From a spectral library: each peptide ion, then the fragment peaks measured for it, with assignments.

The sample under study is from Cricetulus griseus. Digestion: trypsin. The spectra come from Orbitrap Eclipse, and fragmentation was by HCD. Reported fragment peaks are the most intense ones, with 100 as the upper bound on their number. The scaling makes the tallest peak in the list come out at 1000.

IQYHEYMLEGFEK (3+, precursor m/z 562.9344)
```text
143.118 93
147.113 225 <y1>
166.061 86
175.119 133
185.165 166
187.144 128
199.181 130
203.122 99
207.113 211
213.160 127
215.139 83 <LE-CO internal>
225.124 99 <b2-NH3>
226.083 67
227.176 118
235.119 147
242.150 216 <b2>
243.134 74 <LE internal>
258.145 168 <y2-H2O>
273.135 75 <YH-CO internal>
276.156 178 <y2>
284.104 73
301.130 346 <YH internal>
350.183 162
351.167 144
368.194 116
389.196 178
396.189 116
401.713 83
403.696 316
408.203 175
412.163 107 <YHE-H2O internal>
417.694 84 <b6++>
423.225 108 <y3>
429.189 77 <QYH internal>
430.173 198 <YHE internal>
445.215 288
456.210 77
466.960 103
469.457 74
470.242 252
480.246 677 <y4>
486.722 89
491.223 176
491.475 97
494.272 75
520.238 119
525.759 78
534.764 81
541.206 104
542.274 76 <b4>
559.685 72
559.885 85
583.291 270
591.279 189 <y5-H2O>
607.357 95
609.289 773 <y5>
611.801 418
622.279 627
625.607 509
633.321 145
641.794 504 <y10++>
648.626 281
654.630 690
671.317 216 <b5>
672.301 155
692.324 202
704.269 100
704.359 108 <y6-H2O>
705.828 172
714.313 74 <y11-H2O++>
720.442 123
721.296 86
721.385 97
722.373 748 <y6>
723.325 451 <y11++>
730.019 169
767.714 117
769.840 124
770.348 194
778.349 485 <y12-H2O++>
778.846 1000 <y12-NH3++>
785.381 115
787.355 288 <y12++>
791.391 256
806.385 79 <a6>
833.526 83
834.380 453 <b6>
835.874 104
852.336 114
853.414 386 <y7>
864.385 610
893.511 102
894.511 138
904.475 102
932.914 169
965.421 470 <b7>
981.441 361
1016.477 398 <y8>
1145.519 471 <y9>
1282.577 125 <y10>
```
Confidence: 0.99